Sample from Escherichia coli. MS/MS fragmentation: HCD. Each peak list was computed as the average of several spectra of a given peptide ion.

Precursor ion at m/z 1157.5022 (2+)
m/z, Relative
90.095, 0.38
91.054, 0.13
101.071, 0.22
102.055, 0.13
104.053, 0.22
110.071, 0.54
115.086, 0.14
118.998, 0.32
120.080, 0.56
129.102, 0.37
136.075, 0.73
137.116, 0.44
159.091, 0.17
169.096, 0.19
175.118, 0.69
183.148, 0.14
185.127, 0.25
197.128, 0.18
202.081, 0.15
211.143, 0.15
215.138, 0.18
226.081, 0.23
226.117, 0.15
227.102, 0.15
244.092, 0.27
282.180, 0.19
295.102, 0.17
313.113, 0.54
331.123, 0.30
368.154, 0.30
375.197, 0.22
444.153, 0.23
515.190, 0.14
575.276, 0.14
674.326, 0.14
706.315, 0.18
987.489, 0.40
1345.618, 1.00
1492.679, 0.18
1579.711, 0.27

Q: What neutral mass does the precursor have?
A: Using (m/z − 1.00728) × 2, the mass is 2312.990 Da.

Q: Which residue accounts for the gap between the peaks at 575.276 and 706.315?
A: Gap: 131.039 | Match: methionine (M) | Residue mass: 131.040

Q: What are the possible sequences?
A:
1) ENSMACVSFPTC(+57.02)PLAMAEAER (0.99)

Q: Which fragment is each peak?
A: 102.055: a1 | 104.053: immonium M | 120.080: immonium F | 175.118: y1 | 183.148: int(PL-28) | 185.127: int(LA) | 202.081: int(NS) | 211.143: int(PL) | 226.081: b2-18 | 244.092: b2 | 282.180: int(PLA) | 313.113: b3-18 | 331.123: b3 | 375.197: y3 | 444.153: b4-18 | 515.190: b5-18 | 575.276: y5 | 706.315: y6 | 987.489: y9 | 1345.618: y12 | 1492.679: y13 | 1579.711: y14

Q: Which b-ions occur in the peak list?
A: b2 and b3.

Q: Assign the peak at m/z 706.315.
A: Peak m/z 706.315 -> y6: the last 6 residues (MAEAER), charge 1+.

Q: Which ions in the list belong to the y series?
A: y1, y3, y5, y6, y9, y12, y13 and y14.